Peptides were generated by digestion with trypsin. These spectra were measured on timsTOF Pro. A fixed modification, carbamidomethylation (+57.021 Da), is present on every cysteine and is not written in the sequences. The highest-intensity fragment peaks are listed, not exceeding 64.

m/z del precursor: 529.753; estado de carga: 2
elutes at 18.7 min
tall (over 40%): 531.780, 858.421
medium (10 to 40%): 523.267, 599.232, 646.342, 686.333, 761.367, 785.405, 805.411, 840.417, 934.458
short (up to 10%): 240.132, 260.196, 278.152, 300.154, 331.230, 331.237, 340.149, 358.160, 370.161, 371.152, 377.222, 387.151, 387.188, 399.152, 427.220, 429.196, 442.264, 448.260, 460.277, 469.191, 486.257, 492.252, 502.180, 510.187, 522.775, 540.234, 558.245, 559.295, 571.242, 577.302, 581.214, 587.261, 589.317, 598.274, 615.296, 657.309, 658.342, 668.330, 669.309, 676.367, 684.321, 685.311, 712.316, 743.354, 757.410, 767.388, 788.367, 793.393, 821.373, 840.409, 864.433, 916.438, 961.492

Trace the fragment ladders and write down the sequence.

The precursor, m/z 529.753 with charge state 2+, has neutral mass 1057.491 Da.

y series from the C-terminal end, starting value H2O + H+ (19.018):
y2 260.196: +241.178 = tentatively K + L/I, order unknown
y3 331.237: +71.041 = A
y4 460.277: +129.040 = E
y5 589.317: +129.040 = E
y6 646.342: +57.025 = G
y7 761.367: +115.025 = D
y8 858.421: +97.054 = P
Gap from the last y ion to MH+: 200.08 = tentatively A + E, order unknown

Result: {200.08}PDGEEA{241.178}, incomplete where a mass is shown.

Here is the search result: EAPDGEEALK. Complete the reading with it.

The gap of 200.08 is EA, calculated 200.080.
The gap of 241.178 is LK, calculated 241.179.
Peptide mass: 1057.493 Da (calculated).

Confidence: 99%
Peak assignments: y2 at 260.196, y3 at 331.237, y4 at 460.277, y5 at 589.317, y6 at 646.342, y7 at 761.367, y8 at 858.421, b6 at 599.232, y4-H2O at 442.264, y7-H2O at 743.354, y8-H2O at 840.409, b6-H2O at 581.214, GEEA internal at 387.151, PDGE internal at 399.152